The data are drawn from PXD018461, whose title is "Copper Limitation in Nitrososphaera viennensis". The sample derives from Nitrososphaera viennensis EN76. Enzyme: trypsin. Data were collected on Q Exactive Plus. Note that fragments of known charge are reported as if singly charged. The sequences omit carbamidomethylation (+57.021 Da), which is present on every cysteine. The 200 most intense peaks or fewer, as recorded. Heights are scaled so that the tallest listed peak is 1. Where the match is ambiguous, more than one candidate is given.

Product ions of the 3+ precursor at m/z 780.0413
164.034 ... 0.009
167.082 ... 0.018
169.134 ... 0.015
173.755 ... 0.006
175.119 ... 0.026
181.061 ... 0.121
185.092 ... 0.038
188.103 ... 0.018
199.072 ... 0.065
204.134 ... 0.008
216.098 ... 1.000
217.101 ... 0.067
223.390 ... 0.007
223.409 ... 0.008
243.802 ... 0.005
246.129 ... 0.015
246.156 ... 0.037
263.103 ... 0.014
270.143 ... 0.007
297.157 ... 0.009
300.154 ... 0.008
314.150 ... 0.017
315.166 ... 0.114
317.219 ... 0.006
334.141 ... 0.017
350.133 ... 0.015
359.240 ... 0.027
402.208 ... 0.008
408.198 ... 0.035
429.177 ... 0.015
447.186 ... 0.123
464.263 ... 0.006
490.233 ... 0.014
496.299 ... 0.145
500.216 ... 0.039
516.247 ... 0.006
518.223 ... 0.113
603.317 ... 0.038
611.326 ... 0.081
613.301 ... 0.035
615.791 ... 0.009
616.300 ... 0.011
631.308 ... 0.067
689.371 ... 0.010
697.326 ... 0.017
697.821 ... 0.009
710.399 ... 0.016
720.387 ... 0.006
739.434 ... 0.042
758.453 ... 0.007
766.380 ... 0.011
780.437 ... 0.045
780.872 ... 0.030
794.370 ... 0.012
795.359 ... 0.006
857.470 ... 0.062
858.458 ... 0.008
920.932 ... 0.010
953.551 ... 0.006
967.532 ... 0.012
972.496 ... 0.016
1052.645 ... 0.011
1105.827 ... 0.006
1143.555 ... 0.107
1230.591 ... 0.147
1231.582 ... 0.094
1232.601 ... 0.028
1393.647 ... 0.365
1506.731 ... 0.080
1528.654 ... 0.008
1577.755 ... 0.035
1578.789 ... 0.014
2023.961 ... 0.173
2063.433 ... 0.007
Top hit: SQVPSFDALYSGNDFVDHLAR
Confidence in the match: confident
Monoisotopic mass: 2337.1026 Da
Intensity explained: 78%
Backbone bonds with an ion: 14 of 20
Observed mass: 2337.102 Da
Marked peaks: 216.10 b2 | 1393.65 y12 | 2023.96 y18 | 1230.59 y11 | 496.30 y4 | 447.19 internal-PSFD | 315.17 b3 | 518.22 internal-PSFDA | 1143.56 y10 | 611.33 y5 | 1506.73 y13 | 631.31 internal-PSFDAL | 217.10 b2+i | 199.07 b2-NH3 | 857.47 y7 | 185.09 internal-PS | 246.16 y2 | 359.24 y3 | 175.12 y1 | 188.10 a2 | 167.08 internal-PS-H2O | 334.14 internal-FDA | 697.33 y12^2 | 710.40 y6 | 972.50 y8 | 350.13 internal-SFD | 263.10 internal-FD | 297.16 b3-H2O | 615.79 y11^2 | 697.82 y12^2+i | 300.15 internal-DAL